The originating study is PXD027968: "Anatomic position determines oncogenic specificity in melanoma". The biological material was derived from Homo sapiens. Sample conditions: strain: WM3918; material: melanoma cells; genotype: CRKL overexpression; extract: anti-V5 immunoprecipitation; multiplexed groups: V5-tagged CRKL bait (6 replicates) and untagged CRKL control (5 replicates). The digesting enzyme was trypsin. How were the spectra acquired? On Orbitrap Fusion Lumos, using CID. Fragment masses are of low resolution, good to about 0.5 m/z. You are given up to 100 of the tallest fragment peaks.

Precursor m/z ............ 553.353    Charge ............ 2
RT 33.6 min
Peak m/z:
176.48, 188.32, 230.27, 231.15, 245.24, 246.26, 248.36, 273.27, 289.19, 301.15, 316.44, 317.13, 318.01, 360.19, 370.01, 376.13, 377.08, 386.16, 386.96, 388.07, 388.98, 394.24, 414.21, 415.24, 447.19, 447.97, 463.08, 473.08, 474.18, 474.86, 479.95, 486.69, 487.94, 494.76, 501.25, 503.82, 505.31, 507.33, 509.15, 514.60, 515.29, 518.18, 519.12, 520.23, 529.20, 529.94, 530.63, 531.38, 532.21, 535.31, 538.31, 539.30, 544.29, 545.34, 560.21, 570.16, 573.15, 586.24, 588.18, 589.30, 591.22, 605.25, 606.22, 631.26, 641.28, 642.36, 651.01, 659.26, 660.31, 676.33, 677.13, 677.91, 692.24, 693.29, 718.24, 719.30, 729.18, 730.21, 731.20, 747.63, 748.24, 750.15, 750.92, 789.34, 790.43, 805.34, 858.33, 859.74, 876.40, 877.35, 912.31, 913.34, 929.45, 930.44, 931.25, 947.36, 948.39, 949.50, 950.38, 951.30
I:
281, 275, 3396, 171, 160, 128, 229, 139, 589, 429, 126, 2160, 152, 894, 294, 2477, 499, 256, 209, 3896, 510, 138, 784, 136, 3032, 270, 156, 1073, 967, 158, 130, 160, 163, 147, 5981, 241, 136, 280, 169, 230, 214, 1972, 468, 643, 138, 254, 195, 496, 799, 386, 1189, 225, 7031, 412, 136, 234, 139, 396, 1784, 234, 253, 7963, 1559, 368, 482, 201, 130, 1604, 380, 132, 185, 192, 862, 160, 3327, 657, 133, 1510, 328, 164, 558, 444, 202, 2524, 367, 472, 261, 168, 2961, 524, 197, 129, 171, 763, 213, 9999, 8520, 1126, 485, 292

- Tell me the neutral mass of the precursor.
  A neutral mass of 1104.691 Da follows from (m/z − 1.00728) × 2.

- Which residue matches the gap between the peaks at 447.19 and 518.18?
  Gap of 70.99 observed, consistent with residue mass 71.04 for alanine (A).

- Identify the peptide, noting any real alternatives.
  #1 (tmt)-SAISAAK(tmt) (0.99)

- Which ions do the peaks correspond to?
  * 317.13 = b1+
* 360.19 = a2+
* 370.01 = b2-H2O+
* 376.13 = y1+
* 377.08 = y1+ isotope
* 388.07 = b2+
* 388.98 = b2+ isotope
* 447.19 = y2+
* 473.08 = a3+
* 501.25 = b3+
* 518.18 = y3+
* 519.12 = y3+ isotope
* 544.29 = prec-H2O++
* 570.16 = b4-H2O+
* 588.18 = b4+
* 589.30 = b4+ isotope
* 605.25 = y4+
* 606.22 = y4+ isotope
* 631.26 = a5+
* 641.28 = b5-H2O+
* 642.36 = b5-H2O+ isotope
* 659.26 = b5+
* 660.31 = b5+ isotope
* 718.24 = y5+
* 719.30 = y5+ isotope
* 730.21 = b6+
* 731.20 = b6+ isotope
* 789.34 = y6+
* 790.43 = y6+ isotope

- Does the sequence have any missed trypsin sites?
  No, none.

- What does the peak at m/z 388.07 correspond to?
  The peak at m/z 388.07 is the ion b2+, which here means the first 2 residues (SA), charge 1+.

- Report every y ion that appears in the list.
  y1, y2, y3, y4, y5 and y6.